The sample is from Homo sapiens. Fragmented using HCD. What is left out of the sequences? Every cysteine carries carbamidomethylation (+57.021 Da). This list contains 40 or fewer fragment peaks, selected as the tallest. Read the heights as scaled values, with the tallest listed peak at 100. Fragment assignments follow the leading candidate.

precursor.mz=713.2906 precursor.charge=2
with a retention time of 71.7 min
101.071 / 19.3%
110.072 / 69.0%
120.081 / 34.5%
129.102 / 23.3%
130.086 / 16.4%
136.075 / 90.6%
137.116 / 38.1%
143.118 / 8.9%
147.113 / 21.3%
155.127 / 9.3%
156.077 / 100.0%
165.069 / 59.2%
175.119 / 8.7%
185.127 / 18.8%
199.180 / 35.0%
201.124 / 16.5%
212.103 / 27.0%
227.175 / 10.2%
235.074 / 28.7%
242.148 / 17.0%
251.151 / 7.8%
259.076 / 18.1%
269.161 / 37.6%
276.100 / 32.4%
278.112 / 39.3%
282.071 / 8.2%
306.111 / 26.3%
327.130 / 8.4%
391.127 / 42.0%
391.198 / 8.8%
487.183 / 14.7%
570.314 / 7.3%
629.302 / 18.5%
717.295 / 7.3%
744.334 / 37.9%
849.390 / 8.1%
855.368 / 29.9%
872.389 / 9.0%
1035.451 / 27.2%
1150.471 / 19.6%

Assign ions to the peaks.
101.071 Q immonium, 110.072 H immonium, 136.075 Y immonium, 156.077 y1, 199.180 internal IL-CO, 212.103 b2-CH4SO, 227.175 internal IL, 251.151 y2-H2O, 259.076 b2-NH3, 269.161 y2, 276.100 b2, 327.130 b3-CH4SO, 391.127 b3, 629.302 y5, 744.334 y6, 855.368 y7-NH3, 872.389 y7, 1035.451 y8, 1150.471 y9

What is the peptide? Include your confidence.
1. M(ox)QDYQDSCILH 99%